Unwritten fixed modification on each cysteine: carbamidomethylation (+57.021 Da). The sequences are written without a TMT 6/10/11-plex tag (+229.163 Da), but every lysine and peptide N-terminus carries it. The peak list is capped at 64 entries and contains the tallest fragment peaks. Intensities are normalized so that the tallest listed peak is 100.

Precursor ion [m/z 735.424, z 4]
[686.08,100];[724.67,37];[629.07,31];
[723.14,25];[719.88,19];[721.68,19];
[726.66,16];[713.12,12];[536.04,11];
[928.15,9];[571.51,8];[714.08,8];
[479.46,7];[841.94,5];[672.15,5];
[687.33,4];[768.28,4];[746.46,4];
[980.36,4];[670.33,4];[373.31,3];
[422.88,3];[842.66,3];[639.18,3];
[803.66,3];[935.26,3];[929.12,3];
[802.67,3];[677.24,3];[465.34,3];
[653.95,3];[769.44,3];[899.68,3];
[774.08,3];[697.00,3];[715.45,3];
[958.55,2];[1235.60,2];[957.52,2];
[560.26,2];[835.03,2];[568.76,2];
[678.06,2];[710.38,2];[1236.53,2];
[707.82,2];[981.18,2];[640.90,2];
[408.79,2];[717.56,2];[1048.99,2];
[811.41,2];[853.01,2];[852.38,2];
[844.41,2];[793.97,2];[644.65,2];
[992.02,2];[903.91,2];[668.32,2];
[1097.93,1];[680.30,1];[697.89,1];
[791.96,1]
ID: none found
Neutral mass: 2937.667 Da

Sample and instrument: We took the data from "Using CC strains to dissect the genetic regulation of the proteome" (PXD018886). The specimen is from Mus musculus. Experimental condition: material: liver; strain: Collaborative Cross inbred strains (mixed); mixed: 10 Collaborative Cross mice of both sexes plus pooled reference channel. Protease for the digest: trypsin. Setup: Orbitrap Fusion Lumos, CID. Fragment tolerance: 0.5 m/z.